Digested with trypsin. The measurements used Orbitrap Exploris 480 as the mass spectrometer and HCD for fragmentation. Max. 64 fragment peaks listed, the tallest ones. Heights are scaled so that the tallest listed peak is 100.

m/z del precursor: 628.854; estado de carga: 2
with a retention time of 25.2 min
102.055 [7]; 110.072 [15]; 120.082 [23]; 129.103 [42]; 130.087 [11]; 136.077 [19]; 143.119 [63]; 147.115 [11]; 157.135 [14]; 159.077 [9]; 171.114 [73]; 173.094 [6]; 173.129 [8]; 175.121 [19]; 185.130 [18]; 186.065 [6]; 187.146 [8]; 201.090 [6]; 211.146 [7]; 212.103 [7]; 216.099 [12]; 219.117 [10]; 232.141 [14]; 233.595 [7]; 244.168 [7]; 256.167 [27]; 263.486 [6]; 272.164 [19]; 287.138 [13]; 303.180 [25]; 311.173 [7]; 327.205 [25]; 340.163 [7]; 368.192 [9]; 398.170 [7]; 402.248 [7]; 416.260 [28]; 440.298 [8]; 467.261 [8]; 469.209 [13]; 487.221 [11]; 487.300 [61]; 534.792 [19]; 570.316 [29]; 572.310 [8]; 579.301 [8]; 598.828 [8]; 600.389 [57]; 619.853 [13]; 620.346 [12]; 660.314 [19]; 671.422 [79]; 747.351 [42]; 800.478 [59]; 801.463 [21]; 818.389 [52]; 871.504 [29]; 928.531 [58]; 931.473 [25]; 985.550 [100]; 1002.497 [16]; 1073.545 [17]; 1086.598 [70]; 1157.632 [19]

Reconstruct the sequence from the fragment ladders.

A neutral mass of 1255.693 Da follows from the precursor at m/z 628.854 with charge 2+.

y series, C-terminal end first, starting from the mass of water plus a proton (19.018):
y1 175.121: +156.103 = R
y2 232.141: +57.020 = G
y3 303.180: +71.039 = A
y4 416.260: +113.080 = L/I
y5 487.300: +71.040 = A
y6 600.389: +113.089 = L/I
y7 671.422: +71.033 = A
y8 800.478: +129.056 = E
y9 871.504: +71.026 = A
y10 928.531: +57.027 = G
y11 985.550: +57.019 = G
y12 1086.598: +101.048 = T
y13 1157.632: +71.034 = A
Last y ion to MH+: 99.07 = V

Stepping through the b ions from the N-terminus, beginning from a proton (1.007):
b2 171.114: +170.107 = tentatively A + V, or G + L/I, order unknown
b3 272.164: +101.050 = T

VATGGAEALALAGR, calculated mass 1255.688 Da, is the peptide that was matched. These steps cannot tell L from I.

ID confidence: 99%
Peak annotations:
  102.055 immonium E
  143.119 a2
  157.135 internal AL-CO
  159.077 internal TG
  171.114 b2
  173.094 internal AT
  175.121 y1
  185.130 internal AL
  201.090 internal AE
  216.099 internal TGG
  232.141 y2
  244.168 a3
  256.167 internal ALA
  272.164 b3
  287.138 internal ATGG
  303.180 y3
  311.173 b4-H2O
  368.192 b5-H2O
  416.260 y4
  487.300 y5
  534.792 y12-H2O++
  570.316 y13-H2O++
  600.389 y6
  619.853 parent-H2O++
  620.346 parent-NH3++
  671.422 y7
  800.478 y8
  871.504 y9
  928.531 y10
  985.550 y11
  1086.598 y12
  1157.632 y13